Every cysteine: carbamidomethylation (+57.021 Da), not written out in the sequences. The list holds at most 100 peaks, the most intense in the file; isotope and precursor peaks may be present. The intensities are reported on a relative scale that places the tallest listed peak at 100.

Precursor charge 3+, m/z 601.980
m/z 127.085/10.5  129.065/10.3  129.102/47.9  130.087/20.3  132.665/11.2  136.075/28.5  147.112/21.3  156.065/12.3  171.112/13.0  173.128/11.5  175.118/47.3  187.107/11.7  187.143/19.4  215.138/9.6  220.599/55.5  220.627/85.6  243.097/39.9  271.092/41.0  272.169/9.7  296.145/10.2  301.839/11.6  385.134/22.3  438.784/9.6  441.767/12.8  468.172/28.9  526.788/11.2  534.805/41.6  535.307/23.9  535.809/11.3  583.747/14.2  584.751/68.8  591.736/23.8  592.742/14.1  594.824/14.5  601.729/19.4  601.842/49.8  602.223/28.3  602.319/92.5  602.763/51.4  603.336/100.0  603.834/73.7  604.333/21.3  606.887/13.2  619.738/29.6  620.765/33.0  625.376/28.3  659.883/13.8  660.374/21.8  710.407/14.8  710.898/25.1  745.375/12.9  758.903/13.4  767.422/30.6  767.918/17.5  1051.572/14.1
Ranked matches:
1) [Delta:H(2)C(2)]-EDNTIHWTRPQKPR (confidence 0.90)
Share of listed intensity explained: 29%
Bonds covered: 9 of 13
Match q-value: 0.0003
Ion assignments: 175.118 y1 +R, 272.169 y2 +P, 625.376 y5 +PQK, 441.767 y7(2+) +TR, 534.805 y8(2+) +W, 659.883 y10(2+) +IH, 710.407 y11(2+) +T, 767.422 y12(2+) +N, 156.065 b1 +[Delta:H(2)C(2)]-E, 271.092 b2 +D, 385.134 b3 +N, 1051.572 y8-NH3, 594.824 y9-NH3(2+), 758.903 y12-NH3(2+), 468.172 b4-H2O, 243.097 a2, 535.307 y8(2+) isotope, 535.809 y8(2+) 2nd isotope, 767.918 y12(2+) isotope

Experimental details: organism=Plasmodium falciparum 3D7. Experimental condition: material: asexual blood-stage parasites (saponin-isolated); extract: anti-HA immunoprecipitate. Proteins were digested with trypsin. MS instrument: Q Exactive HF | fragmentation: HCD.